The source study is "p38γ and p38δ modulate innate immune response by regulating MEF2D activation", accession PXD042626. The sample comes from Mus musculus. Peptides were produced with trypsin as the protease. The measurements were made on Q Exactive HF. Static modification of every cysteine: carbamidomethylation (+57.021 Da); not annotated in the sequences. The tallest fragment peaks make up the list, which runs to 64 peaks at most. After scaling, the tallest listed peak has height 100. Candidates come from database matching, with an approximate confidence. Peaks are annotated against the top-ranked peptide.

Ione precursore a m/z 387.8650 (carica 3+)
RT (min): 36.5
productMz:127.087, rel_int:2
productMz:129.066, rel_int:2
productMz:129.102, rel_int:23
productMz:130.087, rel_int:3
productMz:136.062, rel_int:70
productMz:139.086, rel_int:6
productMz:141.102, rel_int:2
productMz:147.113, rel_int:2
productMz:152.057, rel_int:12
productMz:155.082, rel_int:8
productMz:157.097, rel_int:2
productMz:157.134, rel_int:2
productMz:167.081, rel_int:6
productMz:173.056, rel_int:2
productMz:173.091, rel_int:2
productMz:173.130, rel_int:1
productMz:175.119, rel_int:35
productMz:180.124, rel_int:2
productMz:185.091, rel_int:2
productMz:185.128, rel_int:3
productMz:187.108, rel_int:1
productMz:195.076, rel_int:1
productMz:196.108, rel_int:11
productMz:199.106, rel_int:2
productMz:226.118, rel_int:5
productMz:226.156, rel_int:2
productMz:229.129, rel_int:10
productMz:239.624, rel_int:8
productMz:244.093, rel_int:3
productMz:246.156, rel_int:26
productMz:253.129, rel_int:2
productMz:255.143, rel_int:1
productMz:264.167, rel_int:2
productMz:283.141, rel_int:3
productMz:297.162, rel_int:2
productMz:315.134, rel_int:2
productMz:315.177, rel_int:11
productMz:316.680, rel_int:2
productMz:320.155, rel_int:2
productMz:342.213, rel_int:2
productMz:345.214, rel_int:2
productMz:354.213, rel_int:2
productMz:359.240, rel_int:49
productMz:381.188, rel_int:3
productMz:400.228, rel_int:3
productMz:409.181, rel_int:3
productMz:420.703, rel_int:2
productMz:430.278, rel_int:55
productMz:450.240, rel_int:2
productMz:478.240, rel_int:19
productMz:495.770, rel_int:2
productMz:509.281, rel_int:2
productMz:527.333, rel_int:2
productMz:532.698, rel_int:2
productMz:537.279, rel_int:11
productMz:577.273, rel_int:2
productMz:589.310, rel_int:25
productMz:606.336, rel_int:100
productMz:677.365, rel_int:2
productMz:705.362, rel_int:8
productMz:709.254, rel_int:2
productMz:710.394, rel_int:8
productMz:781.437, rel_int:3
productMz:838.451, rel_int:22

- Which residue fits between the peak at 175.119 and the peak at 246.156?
  Gap 71.037: alanine (A), residue mass 71.037.

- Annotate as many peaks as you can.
  175.119 (y1) | 246.156 (y2) | 359.240 (y3) | 180.124 (y3 2+) | 430.278 (y4) | 527.333 (y5) | 264.167 (y5 2+) | 226.156 (b2) | 354.213 (b4) | 229.129 (y2-NH3) | 342.213 (y3-NH3) | 710.394 (y8-H3PO4) | 781.437 (y9-H3PO4) | 838.451 (y10-H3PO4) | 226.118 (b6-NH3 2+) | 537.279 (b7-H3PO4) | 705.362 (b9-H3PO4) | 283.141 (internal PGAG)

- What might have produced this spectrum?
  KPGAGGS(+79.97)PALAR
How sure: firm, 99%
Not ruled out: -

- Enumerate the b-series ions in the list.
  b2 and b4.